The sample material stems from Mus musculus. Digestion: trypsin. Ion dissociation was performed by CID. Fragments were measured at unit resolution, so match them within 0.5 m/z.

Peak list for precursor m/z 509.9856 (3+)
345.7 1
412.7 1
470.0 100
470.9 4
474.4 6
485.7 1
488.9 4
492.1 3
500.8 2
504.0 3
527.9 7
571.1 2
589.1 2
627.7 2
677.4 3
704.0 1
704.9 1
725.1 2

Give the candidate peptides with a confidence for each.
{"[+229.1629]-RIVLIDDSIVR": 0.99}

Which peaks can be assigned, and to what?
b(6)^2+ (470.0); prec-18^3+ (504.0); b(7)^2+ (527.9); y(5) (589.1); b(10)^2+ (677.4)